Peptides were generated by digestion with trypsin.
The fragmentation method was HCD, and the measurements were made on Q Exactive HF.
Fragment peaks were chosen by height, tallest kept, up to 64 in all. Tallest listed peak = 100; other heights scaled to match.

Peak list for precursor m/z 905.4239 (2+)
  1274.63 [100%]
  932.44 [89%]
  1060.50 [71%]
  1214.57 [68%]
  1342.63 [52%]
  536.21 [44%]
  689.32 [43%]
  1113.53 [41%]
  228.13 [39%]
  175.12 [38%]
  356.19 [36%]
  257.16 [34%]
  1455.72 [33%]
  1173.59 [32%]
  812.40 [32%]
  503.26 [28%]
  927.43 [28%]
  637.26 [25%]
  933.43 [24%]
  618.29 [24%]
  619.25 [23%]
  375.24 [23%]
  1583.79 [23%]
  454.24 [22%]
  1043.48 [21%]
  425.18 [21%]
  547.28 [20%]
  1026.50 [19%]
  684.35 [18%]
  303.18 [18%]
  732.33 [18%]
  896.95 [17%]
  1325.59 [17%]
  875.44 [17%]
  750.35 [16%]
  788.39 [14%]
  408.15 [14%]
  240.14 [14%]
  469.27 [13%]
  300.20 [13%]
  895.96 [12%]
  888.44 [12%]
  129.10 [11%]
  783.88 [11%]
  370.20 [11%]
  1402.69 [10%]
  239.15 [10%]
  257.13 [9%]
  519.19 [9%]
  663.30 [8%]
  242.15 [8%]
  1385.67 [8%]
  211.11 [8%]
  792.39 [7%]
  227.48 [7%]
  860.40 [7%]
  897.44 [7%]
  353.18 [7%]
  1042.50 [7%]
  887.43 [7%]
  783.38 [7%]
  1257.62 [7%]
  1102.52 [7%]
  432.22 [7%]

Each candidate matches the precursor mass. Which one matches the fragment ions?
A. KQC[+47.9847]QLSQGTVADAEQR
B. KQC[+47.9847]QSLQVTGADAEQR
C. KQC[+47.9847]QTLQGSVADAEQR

Answer: C
Totals of matched b and y ions: 12 for A, 11 for B and 17 for C.

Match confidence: 90%
Fragment ions: [(175.12, "y(1)"), (239.15, "b(2)-H2O"), (240.14, "b(2)-NH3"), (242.15, "int LQ"), (257.16, "b(2)"), (303.18, "y(2)"), (408.15, "b(3)"), (432.22, "y(3)"), (503.26, "y(4)"), (519.19, "b(4)-NH3"), (536.21, "b(4)"), (618.29, "y(5)"), (619.25, "b(5)-H2O"), (637.26, "b(5)"), (689.32, "y(6)"), (732.33, "b(6)-H2O"), (750.35, "b(6)"), (788.39, "y(7)"), (860.40, "b(7)-H2O"), (932.44, "y(9)"), (1042.50, "y(10)-H2O"), (1043.48, "y(10)-NH3"), (1060.50, "y(10)"), (1173.59, "y(11)"), (1274.63, "y(12)"), (1385.67, "y(13)-NH3"), (1402.69, "y(13)")]